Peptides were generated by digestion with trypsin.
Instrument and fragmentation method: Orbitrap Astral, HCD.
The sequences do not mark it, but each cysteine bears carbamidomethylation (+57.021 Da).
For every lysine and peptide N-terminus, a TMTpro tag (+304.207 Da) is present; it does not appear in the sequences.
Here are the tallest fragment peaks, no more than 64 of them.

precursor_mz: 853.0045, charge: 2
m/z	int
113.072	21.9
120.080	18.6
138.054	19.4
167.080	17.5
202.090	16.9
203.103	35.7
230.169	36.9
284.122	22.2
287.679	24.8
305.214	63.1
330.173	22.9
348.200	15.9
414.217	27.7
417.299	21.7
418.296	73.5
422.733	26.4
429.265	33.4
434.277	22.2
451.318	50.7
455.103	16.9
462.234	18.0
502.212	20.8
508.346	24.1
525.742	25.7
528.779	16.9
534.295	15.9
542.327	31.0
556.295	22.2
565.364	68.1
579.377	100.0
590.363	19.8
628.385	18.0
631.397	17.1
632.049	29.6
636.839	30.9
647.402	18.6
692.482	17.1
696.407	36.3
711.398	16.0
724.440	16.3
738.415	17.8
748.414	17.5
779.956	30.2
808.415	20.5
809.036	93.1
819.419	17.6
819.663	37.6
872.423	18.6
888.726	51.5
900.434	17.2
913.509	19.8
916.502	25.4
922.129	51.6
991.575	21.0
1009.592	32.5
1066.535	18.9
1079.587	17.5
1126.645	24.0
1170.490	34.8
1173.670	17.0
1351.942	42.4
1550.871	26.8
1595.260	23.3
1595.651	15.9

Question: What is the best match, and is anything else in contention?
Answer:
1. LFMYGPLAGK: 99%

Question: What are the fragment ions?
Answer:
120.080  F immonium
305.214  cleaved tag
418.296  b1
451.318  y1
508.346  y2
565.364  b2
579.377  y3
696.407  b3
916.502  b5
1009.592  y7
1126.645  b7

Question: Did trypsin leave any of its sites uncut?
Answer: None.

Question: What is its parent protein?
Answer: DmX-like protein 1 (DMXL1, Q9Y485), residues 1162 to 1171.

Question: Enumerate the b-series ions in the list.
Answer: b1, b2, b3, b5 and b7.

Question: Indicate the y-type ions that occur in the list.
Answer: y1, y2, y3 and y7.